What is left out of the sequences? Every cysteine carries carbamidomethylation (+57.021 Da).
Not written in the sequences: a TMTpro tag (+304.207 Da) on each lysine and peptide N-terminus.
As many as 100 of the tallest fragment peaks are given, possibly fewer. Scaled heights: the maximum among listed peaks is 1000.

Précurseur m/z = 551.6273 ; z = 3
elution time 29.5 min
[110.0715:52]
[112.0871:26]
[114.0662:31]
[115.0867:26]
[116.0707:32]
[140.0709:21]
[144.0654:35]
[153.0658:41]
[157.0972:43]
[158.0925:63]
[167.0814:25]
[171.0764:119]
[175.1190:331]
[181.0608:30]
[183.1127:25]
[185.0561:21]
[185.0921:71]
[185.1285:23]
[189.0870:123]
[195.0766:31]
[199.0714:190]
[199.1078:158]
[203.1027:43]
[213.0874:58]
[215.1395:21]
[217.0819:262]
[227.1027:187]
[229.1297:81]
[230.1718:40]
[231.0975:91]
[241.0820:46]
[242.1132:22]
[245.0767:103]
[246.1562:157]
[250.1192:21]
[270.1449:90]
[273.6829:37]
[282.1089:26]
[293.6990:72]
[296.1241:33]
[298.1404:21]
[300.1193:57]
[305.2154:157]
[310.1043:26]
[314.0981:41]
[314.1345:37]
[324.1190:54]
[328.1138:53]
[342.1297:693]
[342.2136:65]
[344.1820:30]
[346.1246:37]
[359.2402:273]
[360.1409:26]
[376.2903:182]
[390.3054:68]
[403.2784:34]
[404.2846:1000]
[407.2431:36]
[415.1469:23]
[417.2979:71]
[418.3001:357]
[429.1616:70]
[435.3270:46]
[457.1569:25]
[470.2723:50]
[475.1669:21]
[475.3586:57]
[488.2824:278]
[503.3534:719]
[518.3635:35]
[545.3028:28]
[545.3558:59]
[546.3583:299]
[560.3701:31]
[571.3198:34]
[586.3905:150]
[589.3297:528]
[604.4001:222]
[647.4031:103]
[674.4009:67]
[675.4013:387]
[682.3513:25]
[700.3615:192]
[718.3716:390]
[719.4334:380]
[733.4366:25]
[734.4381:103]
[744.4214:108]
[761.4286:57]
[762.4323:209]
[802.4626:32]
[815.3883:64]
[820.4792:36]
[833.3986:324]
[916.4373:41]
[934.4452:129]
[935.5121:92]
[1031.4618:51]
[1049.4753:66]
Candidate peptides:
* VVTDTDETELAR, 99%
Modifications: only the fixed ones
Formula: C63[13C]7H118N16[15N]2O27
Monoisotopic mass: 1651.8589 Da
Error: +0.7 ppm
Intensity explained: 67%
From protein: Eukaryotic translation initiation factor 2 subunit 1 (EIF2S1, P05198)
Protein positions: 277-288
Organism: Homo sapiens
Neutral mass: 1651.860 Da
Residues the ladder does not order: none
Peak assignments: 112.09 [imm(R-NH3)], 158.09 [y1-NH3], 175.12 [y1], 185.13 [LA internal], 189.09 [TD-CO internal], 199.07 [TD-H2O internal], 203.10 [ET-CO internal], 213.09 [ET-H2O internal], 217.08 [TD internal], 229.13 [y2-NH3], 231.10 [ET internal], 245.08 [DE internal], 246.16 [y2], 305.22 [whole tag], 328.11 [TDE-H2O internal], 342.13 [ETE-H2O internal], 342.21 [y3-NH3], 344.18 [TEL internal], 346.12 [TDE internal], 359.24 [y3], 360.14 [ETE internal], 376.29 [a1], 404.28 [b1], 470.27 [y4-H2O], 475.17 [DETE internal], 475.36 [a2], 488.28 [y4], 503.35 [b2], 571.32 [y5-H2O], 586.39 [b3-H2O], 589.33 [y5], 604.40 [b3], 700.36 [y6-H2O], 718.37 [y6], 719.43 [b4], 802.46 [b5-H2O], 815.39 [y7-H2O], 820.48 [b5], 833.40 [y7], 916.44 [y8-H2O], 934.45 [y8], 935.51 [b6], 1031.46 [y9-H2O], 1049.48 [y9]

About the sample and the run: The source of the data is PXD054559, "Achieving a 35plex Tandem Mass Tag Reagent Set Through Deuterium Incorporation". The material is from Homo sapiens. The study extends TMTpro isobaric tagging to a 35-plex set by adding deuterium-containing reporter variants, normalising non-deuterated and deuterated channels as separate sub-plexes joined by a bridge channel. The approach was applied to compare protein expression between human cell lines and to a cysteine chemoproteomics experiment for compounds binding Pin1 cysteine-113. Experimental condition: material: cells. The protein sample was treated with trypsin for digestion. Acquired with HCD fragmentation.